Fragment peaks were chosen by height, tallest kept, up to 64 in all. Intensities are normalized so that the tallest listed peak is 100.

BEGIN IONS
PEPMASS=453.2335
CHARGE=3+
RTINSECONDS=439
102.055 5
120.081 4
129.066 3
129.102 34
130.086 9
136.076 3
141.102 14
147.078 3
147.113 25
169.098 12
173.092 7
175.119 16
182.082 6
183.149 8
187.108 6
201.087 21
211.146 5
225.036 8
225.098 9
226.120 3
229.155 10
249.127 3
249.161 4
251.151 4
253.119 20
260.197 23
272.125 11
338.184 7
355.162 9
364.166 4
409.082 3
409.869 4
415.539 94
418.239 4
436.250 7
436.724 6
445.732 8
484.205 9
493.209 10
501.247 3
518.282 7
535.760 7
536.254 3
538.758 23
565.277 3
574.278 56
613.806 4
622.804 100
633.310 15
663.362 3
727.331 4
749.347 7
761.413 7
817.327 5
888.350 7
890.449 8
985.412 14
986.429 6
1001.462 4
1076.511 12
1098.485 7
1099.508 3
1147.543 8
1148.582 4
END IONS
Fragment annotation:
622.804 y11 2+
415.539 y11 3+
574.278 y10 2+
129.102 y1-H2O
147.113 y1
260.197 y2
538.758 y9 2+
633.310 y5
141.102 int PA-CO
169.098 int PA
1076.511 y9
484.205 int PAGEE
355.162 int PAGE
130.086 y1-NH3
445.732 y7 2+
1147.543 y10
890.449 y7
183.149 a2
761.413 y6
518.282 y4
1098.485 b10
436.724 y7-H2O 2+
102.055 immonium E
211.146 b2
613.806 y11-H2O 2+
129.066 int AG
226.120 int PAG
565.277 y10-H2O 2+
Candidates:
* LPAGEEKDEEIK [confident]
Elemental formula: C58H96N14O23
Theoretical neutral mass: 1356.6773 Da
Error: +1.0 ppm
Share of listed intensity explained: 68%
Bonds covered: 9 of 11
Source protein: Endonuclease, Uma2 family (Restriction endonuclease fold) (SAMN02745218_01088, A0A1M4XG42)
Protein positions: 75-86
Measured neutral mass: 1356.679 Da
Residues the ladder does not order: G4-E5

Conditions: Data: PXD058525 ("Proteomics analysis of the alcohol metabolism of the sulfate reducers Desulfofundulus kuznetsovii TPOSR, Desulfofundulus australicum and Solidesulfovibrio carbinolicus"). Experimental condition: organism: Desulfofundulus kuznetsovii; strain: TPOSR; material: cells; genotype: wild type; treatment: electron donor: butanol; dose: 5 mM; medium: sulfate basal medium with cobalt and vitamin B12; time: mid-exponential phase; setting: 55 °C. Digestion protease: trypsin. Acquisition details: instrument Orbitrap Exploris 480, fragmentation HCD.